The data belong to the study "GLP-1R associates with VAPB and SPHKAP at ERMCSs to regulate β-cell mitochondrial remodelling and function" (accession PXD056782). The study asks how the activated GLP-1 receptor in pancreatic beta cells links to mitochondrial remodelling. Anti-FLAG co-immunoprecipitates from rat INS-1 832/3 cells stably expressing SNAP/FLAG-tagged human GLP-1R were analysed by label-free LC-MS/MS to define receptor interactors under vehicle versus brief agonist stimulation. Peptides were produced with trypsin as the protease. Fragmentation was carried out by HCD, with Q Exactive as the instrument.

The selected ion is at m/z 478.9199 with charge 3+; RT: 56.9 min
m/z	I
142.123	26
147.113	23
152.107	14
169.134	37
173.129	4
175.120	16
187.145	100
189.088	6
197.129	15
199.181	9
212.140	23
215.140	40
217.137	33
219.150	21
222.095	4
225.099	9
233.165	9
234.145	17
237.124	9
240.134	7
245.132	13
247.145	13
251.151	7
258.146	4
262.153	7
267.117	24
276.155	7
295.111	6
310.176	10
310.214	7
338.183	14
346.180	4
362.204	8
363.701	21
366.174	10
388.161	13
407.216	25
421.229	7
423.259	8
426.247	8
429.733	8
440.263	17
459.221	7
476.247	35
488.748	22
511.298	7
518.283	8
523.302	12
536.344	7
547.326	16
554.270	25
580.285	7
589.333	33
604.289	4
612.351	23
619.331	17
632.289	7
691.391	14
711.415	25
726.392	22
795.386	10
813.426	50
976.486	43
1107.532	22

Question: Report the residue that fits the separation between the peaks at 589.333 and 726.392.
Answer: gap=137.059; residue=histidine (H); residue mass=137.059

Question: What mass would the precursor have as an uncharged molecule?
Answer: That works out to 1433.738 Da: (m/z − 1.00728) × 3.

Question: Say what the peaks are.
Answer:
  187.145 a2
  813.426 y8
  976.486 y9
  215.140 b2
  476.247 y5
  589.333 y6
  217.137 internal-IM-CO
  554.270 y10++
  407.216 y8++
  267.117 internal-MY-CO
  147.113 y1
  726.392 y7
  488.748 y9++
  1107.532 y10
  363.701 y7++
  234.145 y2
  197.129 b2-H2O
  338.183 internal-SHI
  388.161 internal-YSH
  245.132 internal-IM
  225.099 internal-SH
  362.204 y4
  251.151 internal-HI
  459.221 y5-NH3
  310.214 b3-H2O
  295.111 internal-MY
  346.180 internal-TIM

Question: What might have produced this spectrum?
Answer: LTIMYSHINGASK [confident]

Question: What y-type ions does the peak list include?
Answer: y1, y2, y4, y5, y6, y7, y8, y9 and y10.